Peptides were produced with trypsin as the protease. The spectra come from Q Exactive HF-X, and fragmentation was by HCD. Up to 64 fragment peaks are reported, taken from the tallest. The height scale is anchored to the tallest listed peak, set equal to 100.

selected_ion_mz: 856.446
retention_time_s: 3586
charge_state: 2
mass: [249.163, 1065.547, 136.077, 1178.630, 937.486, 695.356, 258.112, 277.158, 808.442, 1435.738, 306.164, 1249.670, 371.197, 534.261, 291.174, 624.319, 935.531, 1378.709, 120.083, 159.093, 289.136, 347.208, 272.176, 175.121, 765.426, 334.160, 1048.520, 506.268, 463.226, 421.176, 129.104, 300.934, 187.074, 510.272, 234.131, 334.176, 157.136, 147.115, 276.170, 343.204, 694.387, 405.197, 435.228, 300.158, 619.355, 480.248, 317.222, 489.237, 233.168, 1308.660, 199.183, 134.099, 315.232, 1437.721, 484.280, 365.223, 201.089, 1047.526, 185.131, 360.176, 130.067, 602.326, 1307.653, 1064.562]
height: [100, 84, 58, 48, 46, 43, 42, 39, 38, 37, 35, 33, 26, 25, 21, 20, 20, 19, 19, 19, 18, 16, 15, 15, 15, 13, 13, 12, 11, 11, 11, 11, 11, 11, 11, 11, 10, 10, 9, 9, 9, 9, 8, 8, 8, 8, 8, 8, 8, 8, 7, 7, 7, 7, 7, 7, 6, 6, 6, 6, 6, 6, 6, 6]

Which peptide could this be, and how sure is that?
YIGEAIQELANYATR, 0.99

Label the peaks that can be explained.
175.121 is y1 | 276.170 is y2 | 347.208 is y3 | 510.272 is y4 | 624.319 is y5 | 695.356 is y6 | 808.442 is y7 | 937.486 is y8 | 1065.547 is y9 | 1178.630 is y10 | 1249.670 is y11 | 1378.709 is y12 | 1435.738 is y13 | 277.158 is b2 | 463.226 is b4 | 534.261 is b5 | 1047.526 is y9-18 | 1048.520 is y9-17 | 249.163 is a2 | 435.228 is a4 | 506.268 is a5 | 157.136 is int. AI-28 | 185.131 is int. AI | 187.074 is int. GE | 201.089 is int. EA | 258.112 is int. QE | 300.158 is int. IGE | 371.197 is int. IQE | 484.280 is int. IQEL | 136.077 is immonium Y